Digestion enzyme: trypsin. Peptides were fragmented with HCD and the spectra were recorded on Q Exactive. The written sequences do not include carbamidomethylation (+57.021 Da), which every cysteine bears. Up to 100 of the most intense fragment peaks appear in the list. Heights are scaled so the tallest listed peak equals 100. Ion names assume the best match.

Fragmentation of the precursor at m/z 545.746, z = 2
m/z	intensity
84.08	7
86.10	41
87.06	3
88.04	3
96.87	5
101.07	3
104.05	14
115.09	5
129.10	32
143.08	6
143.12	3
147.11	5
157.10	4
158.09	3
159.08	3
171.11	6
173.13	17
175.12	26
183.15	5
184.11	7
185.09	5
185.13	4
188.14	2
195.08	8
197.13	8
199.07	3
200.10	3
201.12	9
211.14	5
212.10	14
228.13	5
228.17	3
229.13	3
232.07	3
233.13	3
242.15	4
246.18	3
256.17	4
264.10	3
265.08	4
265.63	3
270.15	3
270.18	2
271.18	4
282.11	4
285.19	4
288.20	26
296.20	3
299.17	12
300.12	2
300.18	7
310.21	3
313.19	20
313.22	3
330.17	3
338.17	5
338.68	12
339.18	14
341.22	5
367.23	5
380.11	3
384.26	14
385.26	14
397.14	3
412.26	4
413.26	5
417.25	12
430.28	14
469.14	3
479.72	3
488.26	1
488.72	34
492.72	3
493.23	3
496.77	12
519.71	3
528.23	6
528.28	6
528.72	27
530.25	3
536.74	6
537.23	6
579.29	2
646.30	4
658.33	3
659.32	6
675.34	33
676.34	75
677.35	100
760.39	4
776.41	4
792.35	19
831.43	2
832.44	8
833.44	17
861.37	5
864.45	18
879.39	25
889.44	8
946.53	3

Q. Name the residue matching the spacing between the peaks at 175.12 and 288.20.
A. Gap 113.08: leucine or isoleucine (L/I), residue mass 113.08.

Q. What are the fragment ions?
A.
y1 +R 175.12
y2 +I 288.20
y3 +E 417.25
y6 +DME 792.35
y7 +S 879.39
y8(2+) +P 488.72
b2 +NP 212.10
y1-NH3 158.09
y2-NH3 271.18
y4-H2O 528.28
y5-H2O 659.32
y7-H2O 861.37
y8-H2O(2+) 479.72
b2-NH3 195.08
b3-NH3 282.11
b4-NH3 397.14
a1 87.06
a2 184.11
precursor-H2O(2+) 536.74
precursor-NH3(2+) 537.23
internal PSD 300.12
imm(L/I) 86.10
imm(D) 88.04
imm(M) 104.05

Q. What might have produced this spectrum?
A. NPSDMEEIR
Certainty: 99%
Other contenders: none found

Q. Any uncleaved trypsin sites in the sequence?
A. There are none.

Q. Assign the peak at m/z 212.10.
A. The peak at m/z 212.10 is the ion b2, which here means the first 2 residues (NP), charge 1+.

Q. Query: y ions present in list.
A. y1, y2, y3, y6, y7 and y8.

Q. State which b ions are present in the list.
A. b2.